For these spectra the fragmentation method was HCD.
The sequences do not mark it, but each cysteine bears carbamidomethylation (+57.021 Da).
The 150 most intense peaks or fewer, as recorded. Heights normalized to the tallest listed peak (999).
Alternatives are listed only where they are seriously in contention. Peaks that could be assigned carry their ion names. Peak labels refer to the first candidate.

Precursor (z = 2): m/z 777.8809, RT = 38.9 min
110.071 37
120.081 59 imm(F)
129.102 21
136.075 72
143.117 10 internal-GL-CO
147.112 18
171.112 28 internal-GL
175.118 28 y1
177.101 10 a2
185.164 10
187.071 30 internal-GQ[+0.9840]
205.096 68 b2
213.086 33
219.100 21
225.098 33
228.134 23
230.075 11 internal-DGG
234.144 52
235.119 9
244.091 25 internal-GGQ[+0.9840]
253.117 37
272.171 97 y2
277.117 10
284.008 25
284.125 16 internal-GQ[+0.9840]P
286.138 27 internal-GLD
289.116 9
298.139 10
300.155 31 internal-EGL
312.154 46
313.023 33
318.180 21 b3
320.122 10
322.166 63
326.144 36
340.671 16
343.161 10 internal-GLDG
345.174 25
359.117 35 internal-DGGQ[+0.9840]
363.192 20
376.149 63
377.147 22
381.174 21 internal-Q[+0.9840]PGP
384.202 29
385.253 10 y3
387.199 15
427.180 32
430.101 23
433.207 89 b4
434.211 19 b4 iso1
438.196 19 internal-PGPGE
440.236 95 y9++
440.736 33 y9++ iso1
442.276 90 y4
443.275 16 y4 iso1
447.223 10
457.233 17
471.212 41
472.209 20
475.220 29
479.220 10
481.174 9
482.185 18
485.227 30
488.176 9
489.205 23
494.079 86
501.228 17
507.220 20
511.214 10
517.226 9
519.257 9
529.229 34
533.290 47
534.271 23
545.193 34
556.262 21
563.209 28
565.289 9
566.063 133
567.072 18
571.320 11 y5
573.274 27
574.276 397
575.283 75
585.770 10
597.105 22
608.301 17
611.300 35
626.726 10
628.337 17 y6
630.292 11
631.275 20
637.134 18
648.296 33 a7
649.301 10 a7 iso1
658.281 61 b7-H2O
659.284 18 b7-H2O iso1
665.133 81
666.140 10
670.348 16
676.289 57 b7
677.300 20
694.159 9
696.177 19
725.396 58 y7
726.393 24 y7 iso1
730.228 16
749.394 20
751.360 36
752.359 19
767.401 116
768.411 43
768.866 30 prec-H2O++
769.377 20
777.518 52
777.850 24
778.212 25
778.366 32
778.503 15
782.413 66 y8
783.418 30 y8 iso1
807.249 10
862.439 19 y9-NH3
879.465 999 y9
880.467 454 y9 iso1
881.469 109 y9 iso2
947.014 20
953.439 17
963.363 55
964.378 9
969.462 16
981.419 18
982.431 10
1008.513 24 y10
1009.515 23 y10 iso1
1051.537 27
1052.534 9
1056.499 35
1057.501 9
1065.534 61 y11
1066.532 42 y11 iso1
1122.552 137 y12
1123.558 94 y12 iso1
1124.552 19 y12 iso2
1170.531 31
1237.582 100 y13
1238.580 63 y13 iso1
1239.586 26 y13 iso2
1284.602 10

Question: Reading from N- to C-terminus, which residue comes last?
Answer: R, that is, arginine.

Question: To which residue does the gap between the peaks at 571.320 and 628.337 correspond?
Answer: The difference is 57.017, which corresponds to glycine (G), residue mass 57.021.

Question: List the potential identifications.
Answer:
1. FGLDGGQ[+0.9840]PGPGEGLPR, 0.99

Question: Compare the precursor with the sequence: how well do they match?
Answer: -0.1 ppm, based on a calculated m/z of 777.8810.

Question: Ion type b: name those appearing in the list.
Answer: b2, b3, b4 and b7.

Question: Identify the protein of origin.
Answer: Transcription factor RelB (RELB, Q01201), residues 66 to 81.